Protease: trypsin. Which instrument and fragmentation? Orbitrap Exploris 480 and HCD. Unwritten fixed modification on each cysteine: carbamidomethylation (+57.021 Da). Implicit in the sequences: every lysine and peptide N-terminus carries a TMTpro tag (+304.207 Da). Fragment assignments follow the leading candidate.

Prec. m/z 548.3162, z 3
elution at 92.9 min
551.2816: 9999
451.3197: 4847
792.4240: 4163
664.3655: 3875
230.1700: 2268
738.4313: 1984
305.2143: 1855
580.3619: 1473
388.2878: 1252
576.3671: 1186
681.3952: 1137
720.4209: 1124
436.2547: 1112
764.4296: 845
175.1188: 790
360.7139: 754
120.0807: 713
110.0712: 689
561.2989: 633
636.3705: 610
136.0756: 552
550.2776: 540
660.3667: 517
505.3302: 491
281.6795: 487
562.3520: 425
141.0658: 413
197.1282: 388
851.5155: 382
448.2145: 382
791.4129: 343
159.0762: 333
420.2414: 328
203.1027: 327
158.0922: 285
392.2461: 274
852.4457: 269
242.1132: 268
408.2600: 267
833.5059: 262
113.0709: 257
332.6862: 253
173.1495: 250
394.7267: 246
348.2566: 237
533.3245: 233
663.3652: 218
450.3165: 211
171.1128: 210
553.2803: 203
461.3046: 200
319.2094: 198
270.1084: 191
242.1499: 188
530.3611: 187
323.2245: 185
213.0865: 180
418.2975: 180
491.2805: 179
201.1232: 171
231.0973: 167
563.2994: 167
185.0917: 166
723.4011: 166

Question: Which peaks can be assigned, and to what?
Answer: y_1+ +K at 451.3197 | y_2+ +E at 580.3619 | y_4+ +GT at 738.4313 | y_5+ +I at 851.5155 | b_1+ +M at 436.2547 | b_2+ +D at 551.2816 | b_3+ +L at 664.3655 | b_4+ +Q at 792.4240 | y_2-H2O+ at 562.3520 | y_2-H2O++ at 281.6795 | y_4-H2O+ at 720.4209 | y_4-H2O++ at 360.7139 | y_5-H2O+ at 833.5059 | a_1+ at 408.2600 | a_3+ at 636.3705 | a_4+ at 764.4296 | int(GT-H2O) at 141.0658 | int(GT) at 159.0762 | int(IG) at 171.1128 | int(TE-CO) at 203.1027 | int(TE-H2O) at 213.0865 | int(TE) at 231.0973 | int(LQ) at 242.1499 | intact tag at 305.2143

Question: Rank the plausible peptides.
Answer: MDLQIGTEK
Chance of being right: 99%
Other possibilities: nothing close

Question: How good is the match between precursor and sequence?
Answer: The m/z should be 548.3158 in theory, so the error is +0.7 ppm.

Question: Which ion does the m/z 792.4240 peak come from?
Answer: The peak at m/z 792.4240 is assigned to b_4+, which represents the first 4 residues (MDLQ), charge 1+.